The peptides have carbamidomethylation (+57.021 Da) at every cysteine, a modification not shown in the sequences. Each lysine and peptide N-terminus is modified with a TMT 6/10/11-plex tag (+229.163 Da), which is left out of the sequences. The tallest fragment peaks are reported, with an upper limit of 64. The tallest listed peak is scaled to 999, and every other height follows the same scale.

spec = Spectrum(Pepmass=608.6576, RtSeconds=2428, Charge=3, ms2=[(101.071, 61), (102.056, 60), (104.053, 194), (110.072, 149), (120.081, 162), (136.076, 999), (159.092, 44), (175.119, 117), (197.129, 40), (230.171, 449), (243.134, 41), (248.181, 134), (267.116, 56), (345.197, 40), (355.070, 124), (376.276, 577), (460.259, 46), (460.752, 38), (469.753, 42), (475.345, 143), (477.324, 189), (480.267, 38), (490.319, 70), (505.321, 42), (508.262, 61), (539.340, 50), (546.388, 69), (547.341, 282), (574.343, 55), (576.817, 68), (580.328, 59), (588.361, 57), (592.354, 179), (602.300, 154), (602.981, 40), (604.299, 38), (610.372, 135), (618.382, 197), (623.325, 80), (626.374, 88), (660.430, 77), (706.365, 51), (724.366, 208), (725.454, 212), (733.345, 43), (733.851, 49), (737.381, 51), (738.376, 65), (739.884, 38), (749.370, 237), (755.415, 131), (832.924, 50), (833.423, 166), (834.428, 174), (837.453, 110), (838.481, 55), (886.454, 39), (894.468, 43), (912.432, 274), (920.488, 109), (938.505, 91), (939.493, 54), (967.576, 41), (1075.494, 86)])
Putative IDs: {"TEYTITMYDTK": 0.99}
PTMs: only the fixed ones | Formula: C76[13C]8H132N14[15N]2O26S | Calculated mass: 1822.9428 Da | Error: +4.4 ppm | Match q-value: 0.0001 | From protein: Serine/threonine-protein kinase/endoribonuclease IRE1 (Ern1, A0A0G2K2H4) | Species: Rattus norvegicus | Neutral mass: 1822.951 Da
Assigned peaks: {"y1": 376.276, "y2": 477.324, "y3": 592.354, "y4": 755.415, "y5": 886.454, "b2": 460.259, "b3": 623.325, "b4": 724.366, "b5": 837.453, "b6": 938.505, "y3-H2O": 574.343, "b4-H2O": 706.365, "b6-H2O": 920.488, "parent-NH3(3+)": 602.981, "immonium E": 102.056, "immonium M": 104.053, "immonium Y": 136.076, "tag ion": 230.171}

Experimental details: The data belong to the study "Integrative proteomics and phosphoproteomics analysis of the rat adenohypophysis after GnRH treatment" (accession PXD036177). Sample: Rattus norvegicus. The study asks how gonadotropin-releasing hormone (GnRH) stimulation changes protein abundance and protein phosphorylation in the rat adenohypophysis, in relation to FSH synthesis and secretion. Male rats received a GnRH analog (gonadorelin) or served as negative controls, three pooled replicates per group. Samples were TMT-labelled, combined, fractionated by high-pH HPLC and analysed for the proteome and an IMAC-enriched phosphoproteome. Conditions of this sample: material: adenohypophysis; multiplexed conditions: negative control and GnRH (gonadorelin) treated. Protease: trypsin. How were the spectra acquired? On Q Exactive HF, using HCD.